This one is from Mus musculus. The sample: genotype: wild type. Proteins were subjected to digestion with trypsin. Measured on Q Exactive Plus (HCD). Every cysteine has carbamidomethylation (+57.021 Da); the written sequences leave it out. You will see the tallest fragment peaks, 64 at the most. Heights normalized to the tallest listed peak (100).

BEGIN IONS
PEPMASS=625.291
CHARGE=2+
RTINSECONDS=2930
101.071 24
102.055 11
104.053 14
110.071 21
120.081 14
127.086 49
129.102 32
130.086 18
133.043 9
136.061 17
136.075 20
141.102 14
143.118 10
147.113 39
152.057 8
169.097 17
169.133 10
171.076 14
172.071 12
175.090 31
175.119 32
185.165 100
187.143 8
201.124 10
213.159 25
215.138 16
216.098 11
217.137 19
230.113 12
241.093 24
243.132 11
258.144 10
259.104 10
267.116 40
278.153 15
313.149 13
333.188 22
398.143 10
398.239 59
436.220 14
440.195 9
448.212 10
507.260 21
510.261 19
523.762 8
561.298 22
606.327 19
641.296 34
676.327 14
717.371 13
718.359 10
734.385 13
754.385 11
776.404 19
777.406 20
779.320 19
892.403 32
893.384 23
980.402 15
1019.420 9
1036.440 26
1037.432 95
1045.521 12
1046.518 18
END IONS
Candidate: GNSVIEENEMK (prob. 90%)
Modifications: none | Elemental formula: C50H84N14O21S | Matched intensity: 17% | Bonds covered: 6 of 10 | Species: Mus musculus | Residues the ladder does not order: G1-N2, E6-E9
Matched peaks:
102.055,imm(E)
104.053,imm(M)
129.102,y1-H2O
130.086,y1-NH3
147.113,y1
172.071,b2
241.093,b3-H2O
259.104,b3
278.153,y2
779.320,y6
892.403,y7